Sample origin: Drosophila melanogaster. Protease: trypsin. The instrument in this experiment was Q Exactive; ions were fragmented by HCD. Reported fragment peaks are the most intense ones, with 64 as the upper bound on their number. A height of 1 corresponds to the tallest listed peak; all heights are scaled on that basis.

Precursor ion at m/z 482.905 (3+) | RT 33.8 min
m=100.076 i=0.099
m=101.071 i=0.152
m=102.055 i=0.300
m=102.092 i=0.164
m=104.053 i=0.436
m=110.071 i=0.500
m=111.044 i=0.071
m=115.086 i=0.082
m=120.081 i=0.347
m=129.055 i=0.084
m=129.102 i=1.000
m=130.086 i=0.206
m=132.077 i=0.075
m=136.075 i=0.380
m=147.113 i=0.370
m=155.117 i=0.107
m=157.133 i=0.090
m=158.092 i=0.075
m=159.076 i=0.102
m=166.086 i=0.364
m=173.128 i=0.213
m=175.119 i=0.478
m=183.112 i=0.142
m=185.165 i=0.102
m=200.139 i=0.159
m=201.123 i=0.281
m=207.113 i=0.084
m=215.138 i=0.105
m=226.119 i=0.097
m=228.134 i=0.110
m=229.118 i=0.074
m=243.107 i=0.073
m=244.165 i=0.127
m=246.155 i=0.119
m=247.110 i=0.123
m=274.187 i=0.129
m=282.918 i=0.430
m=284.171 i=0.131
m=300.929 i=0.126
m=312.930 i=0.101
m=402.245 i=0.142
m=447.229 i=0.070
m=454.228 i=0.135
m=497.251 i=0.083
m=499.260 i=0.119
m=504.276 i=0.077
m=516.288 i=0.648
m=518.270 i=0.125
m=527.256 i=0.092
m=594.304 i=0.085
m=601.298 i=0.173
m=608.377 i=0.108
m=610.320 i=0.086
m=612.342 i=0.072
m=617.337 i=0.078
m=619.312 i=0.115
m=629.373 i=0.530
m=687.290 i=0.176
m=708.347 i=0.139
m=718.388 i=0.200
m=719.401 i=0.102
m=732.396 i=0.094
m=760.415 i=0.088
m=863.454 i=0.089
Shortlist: {"AKDENEMLNQVR": 0.99}
Modified residues: none | Formula: C58H99N19O22S | Theoretical neutral mass: 1445.6933 Da | Intensity explained: 31% | Bonds covered: 7 of 11 | Order not fixed by the main ion series: A1-K2, D3-E6
Peak labels:
m=100.076 i=0.099 ?
m=101.071 i=0.152 imm Q
m=102.055 i=0.300 imm E
m=102.092 i=0.164 ?
m=104.053 i=0.436 imm M
m=110.071 i=0.500 ?
m=111.044 i=0.071 ?
m=115.086 i=0.082 ?
m=120.081 i=0.347 ?
m=129.055 i=0.084 ?
m=129.102 i=1.000 ?
m=130.086 i=0.206 ?
m=132.077 i=0.075 ?
m=136.075 i=0.380 ?
m=147.113 i=0.370 ?
m=155.117 i=0.107 ?
m=157.133 i=0.090 ?
m=158.092 i=0.075 y1-NH3
m=159.076 i=0.102 ?
m=166.086 i=0.364 ?
m=173.128 i=0.213 ?
m=175.119 i=0.478 y1
m=183.112 i=0.142 b2-NH3
m=185.165 i=0.102 ?
m=200.139 i=0.159 b2
m=201.123 i=0.281 ?
m=207.113 i=0.084 ?
m=215.138 i=0.105 ?
m=226.119 i=0.097 ?
m=228.134 i=0.110 ?
m=229.118 i=0.074 ?
m=243.107 i=0.073 ?
m=244.165 i=0.127 ?
m=246.155 i=0.119 ?
m=247.110 i=0.123 ?
m=274.187 i=0.129 y2
m=282.918 i=0.430 ?
m=284.171 i=0.131 ?
m=300.929 i=0.126 ?
m=312.930 i=0.101 ?
m=402.245 i=0.142 y3
m=447.229 i=0.070 ?
m=454.228 i=0.135 ?
m=497.251 i=0.083 ?
m=499.260 i=0.119 y4-NH3
m=504.276 i=0.077 ?
m=516.288 i=0.648 y4
m=518.270 i=0.125 ?
m=527.256 i=0.092 ?
m=594.304 i=0.085 ?
m=601.298 i=0.173 ?
m=608.377 i=0.108 ?
m=610.320 i=0.086 ?
m=612.342 i=0.072 y5-NH3
m=617.337 i=0.078 ?
m=619.312 i=0.115 ?
m=629.373 i=0.530 y5
m=687.290 i=0.176 b6
m=708.347 i=0.139 ?
m=718.388 i=0.200 ?
m=719.401 i=0.102 ?
m=732.396 i=0.094 ?
m=760.415 i=0.088 y6
m=863.454 i=0.089 ?